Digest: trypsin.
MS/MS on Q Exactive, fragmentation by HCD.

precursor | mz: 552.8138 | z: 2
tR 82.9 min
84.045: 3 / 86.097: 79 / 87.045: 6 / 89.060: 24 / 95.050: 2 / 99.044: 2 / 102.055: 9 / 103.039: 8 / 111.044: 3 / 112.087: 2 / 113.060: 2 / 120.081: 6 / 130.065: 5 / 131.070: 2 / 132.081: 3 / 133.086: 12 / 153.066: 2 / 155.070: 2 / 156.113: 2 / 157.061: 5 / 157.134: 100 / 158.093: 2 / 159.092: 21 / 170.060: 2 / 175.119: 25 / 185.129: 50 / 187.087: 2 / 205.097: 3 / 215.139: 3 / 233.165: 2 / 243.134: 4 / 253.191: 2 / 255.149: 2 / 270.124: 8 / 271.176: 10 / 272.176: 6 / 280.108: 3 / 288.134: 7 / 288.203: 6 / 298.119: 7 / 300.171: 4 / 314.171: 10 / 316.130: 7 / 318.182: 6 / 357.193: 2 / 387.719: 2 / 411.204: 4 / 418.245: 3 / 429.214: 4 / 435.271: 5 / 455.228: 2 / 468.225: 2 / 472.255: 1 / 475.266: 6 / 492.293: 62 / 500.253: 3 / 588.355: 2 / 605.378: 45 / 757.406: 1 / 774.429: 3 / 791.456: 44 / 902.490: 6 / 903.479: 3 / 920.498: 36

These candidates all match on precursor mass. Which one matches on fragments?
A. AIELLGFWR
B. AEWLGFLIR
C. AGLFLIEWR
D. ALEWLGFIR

Candidate D. Matching b and y ions: 5 for A, 4 for B, 1 for C and 10 for D.

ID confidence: 99%
Peaks accounted for: immonium E-H2O 84.045, immonium L/I 86.097, immonium E 102.055, immonium R-NH3 112.087, immonium F 120.081, a(2) 157.134, y(1)-NH3 158.093, immonium W 159.092, y(1) 175.119, b(2) 185.129, internal GF 205.097, internal LE-CO 215.139, internal LE 243.134, y(2)-NH3 271.176, internal WL-CO 272.176, internal EW-CO 288.134, y(2) 288.203, internal EW-H2O 298.119, internal WL 300.171, b(3) 314.171, internal EW 316.130, internal LGF 318.182, internal WLG 357.193, y(6)-NH3²⁺ 387.719, internal LEW-H2O 411.204, y(3)-NH3 418.245, internal LEW 429.214, y(3) 435.271, a(4) 472.255, y(4)-NH3 475.266, y(4) 492.293, b(4) 500.253, y(5)-NH3 588.355, y(5) 605.378, y(6)-NH3 774.429, y(6) 791.456, y(7)-H2O 902.490, y(7)-NH3 903.479, y(7) 920.498